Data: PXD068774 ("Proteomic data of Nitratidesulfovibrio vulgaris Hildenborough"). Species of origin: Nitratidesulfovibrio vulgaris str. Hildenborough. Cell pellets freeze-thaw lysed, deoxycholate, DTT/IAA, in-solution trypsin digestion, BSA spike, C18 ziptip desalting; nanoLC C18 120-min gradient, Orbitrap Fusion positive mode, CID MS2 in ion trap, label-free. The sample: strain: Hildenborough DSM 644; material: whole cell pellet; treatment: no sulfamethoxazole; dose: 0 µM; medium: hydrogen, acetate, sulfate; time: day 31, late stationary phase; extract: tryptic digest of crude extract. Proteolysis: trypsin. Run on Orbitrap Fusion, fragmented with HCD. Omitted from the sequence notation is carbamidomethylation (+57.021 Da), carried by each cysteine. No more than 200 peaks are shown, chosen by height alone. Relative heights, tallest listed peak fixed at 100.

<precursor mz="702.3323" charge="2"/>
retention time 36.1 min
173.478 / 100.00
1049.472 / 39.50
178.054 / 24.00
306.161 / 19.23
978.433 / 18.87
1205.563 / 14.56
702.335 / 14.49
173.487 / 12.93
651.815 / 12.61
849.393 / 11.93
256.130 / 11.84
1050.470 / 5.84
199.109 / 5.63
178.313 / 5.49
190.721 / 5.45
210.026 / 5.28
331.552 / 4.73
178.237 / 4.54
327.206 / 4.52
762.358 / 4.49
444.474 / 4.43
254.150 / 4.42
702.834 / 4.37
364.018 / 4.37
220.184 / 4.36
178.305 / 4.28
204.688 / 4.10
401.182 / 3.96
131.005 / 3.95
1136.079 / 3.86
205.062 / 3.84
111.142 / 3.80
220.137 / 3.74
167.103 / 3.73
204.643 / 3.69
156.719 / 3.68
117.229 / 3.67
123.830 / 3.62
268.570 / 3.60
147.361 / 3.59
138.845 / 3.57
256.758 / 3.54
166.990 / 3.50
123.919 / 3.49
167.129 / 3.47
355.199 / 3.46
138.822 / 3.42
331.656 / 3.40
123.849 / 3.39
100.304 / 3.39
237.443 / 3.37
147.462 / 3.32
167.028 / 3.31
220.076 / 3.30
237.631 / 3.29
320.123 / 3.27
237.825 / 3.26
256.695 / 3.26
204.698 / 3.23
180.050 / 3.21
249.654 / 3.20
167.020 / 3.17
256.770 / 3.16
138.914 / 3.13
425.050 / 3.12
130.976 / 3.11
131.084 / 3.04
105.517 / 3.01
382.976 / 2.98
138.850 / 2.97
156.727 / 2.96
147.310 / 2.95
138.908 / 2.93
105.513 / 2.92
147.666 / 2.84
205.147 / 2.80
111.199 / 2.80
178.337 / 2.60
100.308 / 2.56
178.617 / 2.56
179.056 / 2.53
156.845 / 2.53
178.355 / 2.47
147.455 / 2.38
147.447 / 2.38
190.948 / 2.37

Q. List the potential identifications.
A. TPGVAESNINDMR - 99%

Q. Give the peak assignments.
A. 306.16 is y(2); 762.36 is y(6); 849.39 is y(7); 978.43 is y(8); 1049.47 is y(9); 1205.56 is y(11); 651.82 is y(12) 2+; 199.11 is b(2); 256.13 is b(3); 355.20 is b(4); 327.21 is a(4); 702.34 is parent 2+; 254.15 is int. PGV; 702.83 is parent 2+ M+1; 1050.47 is y(9) M+1